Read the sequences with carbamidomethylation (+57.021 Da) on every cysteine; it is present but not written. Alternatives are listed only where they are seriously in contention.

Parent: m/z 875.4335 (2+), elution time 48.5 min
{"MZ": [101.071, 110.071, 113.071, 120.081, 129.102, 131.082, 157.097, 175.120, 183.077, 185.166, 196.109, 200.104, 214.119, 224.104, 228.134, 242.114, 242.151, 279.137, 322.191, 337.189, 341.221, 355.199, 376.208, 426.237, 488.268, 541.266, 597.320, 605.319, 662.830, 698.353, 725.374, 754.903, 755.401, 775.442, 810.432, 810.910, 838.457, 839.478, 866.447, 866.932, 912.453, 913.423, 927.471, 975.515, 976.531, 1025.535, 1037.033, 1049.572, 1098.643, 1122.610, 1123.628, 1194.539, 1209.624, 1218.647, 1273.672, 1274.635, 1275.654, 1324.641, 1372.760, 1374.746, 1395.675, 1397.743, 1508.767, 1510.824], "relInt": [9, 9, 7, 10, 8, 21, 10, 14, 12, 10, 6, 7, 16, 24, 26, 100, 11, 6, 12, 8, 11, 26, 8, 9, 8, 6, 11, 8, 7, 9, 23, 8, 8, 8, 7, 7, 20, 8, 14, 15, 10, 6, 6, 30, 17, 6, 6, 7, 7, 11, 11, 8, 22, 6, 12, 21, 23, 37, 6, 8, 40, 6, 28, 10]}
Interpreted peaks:
* 175.120 = y1 +R
* 322.191 = y2 +F
* 597.320 = y4 +QF
* 725.374 = y5 +Q
* 838.457 = y6 +L
* 975.515 = y7 +H
* 488.268 = y7²⁺
* 1122.610 = y8 +F
* 1209.624 = y9 +S
* 605.319 = y9²⁺
* 1324.641 = y10 +D
* 662.830 = y10²⁺
* 1395.675 = y11 +A
* 698.353 = y11²⁺
* 1508.767 = y12 +L
* 754.903 = y12²⁺
* 242.114 = b2 +(+42.01)-AQ
* 355.199 = b3 +L
* 426.237 = b4 +A
* 541.266 = b5 +D
* 224.104 = b2-H2O
* 337.189 = b3-H2O
* 214.119 = a2
* 866.447 = p-H2O²⁺
* 866.932 = p-NH3²⁺
* 242.151 = internal QL
* 101.071 = immonium Q
* 110.071 = immonium H
* 120.081 = immonium F
* 755.401 = y12²⁺ isotope
Shortlist:
1) (+42.01)-AQLADSFHLQQFFR (0.90)
Modifications: acetylation on the N-terminus | Chemical formula: C81H116N22O22 | Cleavages seen: 11 of 13 | From protein: Spectrin alpha chain, non-erythrocytic 1 (SPTAN1, Q13813) | Residues: 567-580 | Measured neutral mass: 1748.852 Da

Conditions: Species: Homo sapiens. Enzyme: trypsin. The fragmentation method was HCD.